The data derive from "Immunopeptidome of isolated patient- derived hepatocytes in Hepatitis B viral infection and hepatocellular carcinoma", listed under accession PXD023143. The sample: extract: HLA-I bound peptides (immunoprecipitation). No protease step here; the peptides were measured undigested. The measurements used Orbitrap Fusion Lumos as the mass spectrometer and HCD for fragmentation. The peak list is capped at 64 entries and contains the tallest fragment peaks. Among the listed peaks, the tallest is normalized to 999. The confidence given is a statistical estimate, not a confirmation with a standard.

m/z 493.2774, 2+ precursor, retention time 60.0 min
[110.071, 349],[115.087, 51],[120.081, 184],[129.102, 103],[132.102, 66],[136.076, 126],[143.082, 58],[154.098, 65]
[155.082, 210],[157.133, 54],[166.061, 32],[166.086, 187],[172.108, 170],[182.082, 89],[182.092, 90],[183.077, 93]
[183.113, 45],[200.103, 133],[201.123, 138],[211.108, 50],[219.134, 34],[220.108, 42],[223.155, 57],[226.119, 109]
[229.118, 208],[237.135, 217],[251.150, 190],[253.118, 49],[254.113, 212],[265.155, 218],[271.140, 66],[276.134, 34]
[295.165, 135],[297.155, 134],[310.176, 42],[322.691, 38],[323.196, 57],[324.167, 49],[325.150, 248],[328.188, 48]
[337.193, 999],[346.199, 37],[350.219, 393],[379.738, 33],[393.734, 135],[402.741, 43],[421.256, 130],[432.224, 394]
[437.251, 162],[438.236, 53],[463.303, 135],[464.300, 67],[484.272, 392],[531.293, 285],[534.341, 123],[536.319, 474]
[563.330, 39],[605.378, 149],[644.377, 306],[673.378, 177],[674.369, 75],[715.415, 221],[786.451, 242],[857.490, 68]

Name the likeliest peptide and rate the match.
QAAALVHIY
Confidence: confident

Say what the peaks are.
110.071: immonium H; 115.087: internal AA-CO; 136.076: immonium Y; 143.082: internal AA; 172.108: a2; 182.082: y1; 182.092: b2-H2O; 183.077: b2-NH3; 200.103: b2; 223.155: internal HI-CO; 237.135: internal VH; 251.150: internal HI; 254.113: b3-NH3; 271.140: b3; 295.165: y2; 322.691: y5 2+; 324.167: b4-H2O; 325.150: b4-NH3; 337.193: b7-H2O 2+; 346.199: b7 2+; 350.219: internal LVH; 402.741: b8 2+; 421.256: internal ALVH; 432.224: y3; 437.251: b5-H2O; 438.236: b5-NH3; 463.303: internal LVHI; 484.272: parent-H2O 2+; 531.293: y4; 536.319: b6-H2O; 644.377: y5; 673.378: b7-H2O; 674.369: b7-NH3; 715.415: y6; 786.451: y7; 857.490: y8

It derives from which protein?
Aldehyde oxidase (AOX1, Q06278), residues 1025 to 1033.